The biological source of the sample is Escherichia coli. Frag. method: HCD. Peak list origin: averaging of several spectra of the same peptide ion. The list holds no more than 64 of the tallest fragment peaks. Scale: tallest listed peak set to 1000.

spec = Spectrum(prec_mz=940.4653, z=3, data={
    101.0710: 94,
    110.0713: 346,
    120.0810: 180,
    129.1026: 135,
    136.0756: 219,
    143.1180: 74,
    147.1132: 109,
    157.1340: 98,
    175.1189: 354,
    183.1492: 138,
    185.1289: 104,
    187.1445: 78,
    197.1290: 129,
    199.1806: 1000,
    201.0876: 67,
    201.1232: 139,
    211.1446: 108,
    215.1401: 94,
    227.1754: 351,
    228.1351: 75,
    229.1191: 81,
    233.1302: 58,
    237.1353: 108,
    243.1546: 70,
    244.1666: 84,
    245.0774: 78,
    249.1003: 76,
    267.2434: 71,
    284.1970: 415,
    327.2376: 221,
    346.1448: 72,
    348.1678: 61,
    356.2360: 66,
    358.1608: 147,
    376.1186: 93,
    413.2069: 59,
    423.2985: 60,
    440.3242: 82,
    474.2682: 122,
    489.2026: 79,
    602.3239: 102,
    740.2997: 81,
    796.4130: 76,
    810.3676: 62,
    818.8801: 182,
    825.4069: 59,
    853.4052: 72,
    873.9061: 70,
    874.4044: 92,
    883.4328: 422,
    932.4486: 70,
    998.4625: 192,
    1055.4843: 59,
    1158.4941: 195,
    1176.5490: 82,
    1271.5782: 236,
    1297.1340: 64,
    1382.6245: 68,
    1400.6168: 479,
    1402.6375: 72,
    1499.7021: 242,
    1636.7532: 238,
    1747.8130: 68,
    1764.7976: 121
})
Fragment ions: 175.1189 (y1 +R), 474.2682 (y4 +AVE), 602.3239 (y5 +Q), 796.4130 (y7 +GH), 883.4328 (y8 +S), 998.4625 (y9 +D), 1158.4941 (y10 +C(+57.02)), 1271.5782 (y11 +L), 1400.6168 (y12 +E), 1499.7021 (y13 +V), 1636.7532 (y14 +H), 818.8801 (y14++), 1764.7976 (y15 +Q), 932.4486 (y16++ +V), 1055.4843 (y18++ +DM), 1176.5490 (y20++ +LE), 1297.1340 (y23++ +GAL), 227.1754 (b2 +LI), 284.1970 (b3 +G), 229.1191 (y4-NH3++), 1382.6245 (y12-H2O), 810.3676 (y14-NH3++), 1747.8130 (y15-NH3), 873.9061 (y15-H2O++), 874.4044 (y15-NH3++), 199.1806 (a2), 157.1340 (int. AL-CO), 185.1289 (int. AL), 228.1351 (int. VQ), 237.1353 (int. HV), 245.0774 (int. ED), 346.1448 (int. DMV), 358.1608 (int. LED), 376.1186 (int. EDM), 489.2026 (int. LEDM), 101.0710 (imm Q), 110.0713 (imm H)
Candidates, best first:
1. LIGALLEDMVQHVELC(+57.02)DSGHQAVER | 0.99
Formula: C119H195N35O40S2; Theoretical neutral mass: 2818.3742 Da; Explained intensity: 72%; Source protein: Signal transduction histidine-protein kinase BarA (barA, P0AEC5); Residues: 682-706; Organism: Escherichia coli; Order not shown by the fragments: A4-L5, L6-E7, D8-M9, G19-H20, A22-E24